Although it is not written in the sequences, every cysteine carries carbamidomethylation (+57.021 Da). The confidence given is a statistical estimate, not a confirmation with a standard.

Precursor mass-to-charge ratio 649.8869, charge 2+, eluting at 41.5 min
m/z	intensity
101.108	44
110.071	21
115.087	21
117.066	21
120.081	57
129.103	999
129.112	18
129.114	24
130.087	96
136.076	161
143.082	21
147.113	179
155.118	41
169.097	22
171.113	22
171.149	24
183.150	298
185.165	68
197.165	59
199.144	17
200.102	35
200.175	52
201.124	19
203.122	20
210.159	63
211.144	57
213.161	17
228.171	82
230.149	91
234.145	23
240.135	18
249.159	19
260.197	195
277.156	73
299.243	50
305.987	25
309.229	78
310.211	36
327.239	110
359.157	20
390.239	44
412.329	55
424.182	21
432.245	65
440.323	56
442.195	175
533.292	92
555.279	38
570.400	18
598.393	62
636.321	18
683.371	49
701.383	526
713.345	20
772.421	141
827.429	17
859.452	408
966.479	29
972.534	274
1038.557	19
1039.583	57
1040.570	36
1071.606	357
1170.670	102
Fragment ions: 147.113: y1 | 260.197: y2 | 432.245: y4 | 533.292: y5 | 701.383: y7 | 772.421: y8 | 859.452: y9 | 972.534: y10 | 1071.606: y11 | 1170.670: y12 | 228.171: b2 | 327.239: b3 | 440.323: b4 | 598.393: b6 | 1039.583: b11 | 129.103: y1-18 | 130.087: y1-17 | 683.371: y7-18 | 210.159: b2-18 | 211.144: b2-17 | 309.229: b3-18 | 310.211: b3-17 | 101.108: a1 | 200.175: a2 | 299.243: a3 | 412.329: a4 | 570.400: a6 | 169.097: AP internal | 171.149: VV-28 internal | 185.165: VI-28 internal | 199.144: VV internal | 201.124: IS internal | 213.161: VI internal | 240.135: APA internal | 442.195: PATGD internal | 555.279: PATGDL internal
Candidate: KVVISAPATGDLK
Conf.: very high
Elemental formula: C58H103N15O18
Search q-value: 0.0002
From protein: Glyceraldehyde-3-phosphate dehydrogenase (gapA, Q181T9)
Neutral mass: 1297.759 Da

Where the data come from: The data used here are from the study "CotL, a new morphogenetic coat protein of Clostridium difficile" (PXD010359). The sample was prepared from Clostridioides difficile 630. Sample details: strain: 630; material: spores; extract: total spore proteins, urea 8 M. Proteolytic enzyme: trypsin. Fragmentation: HCD; instrument: Q Exactive HF.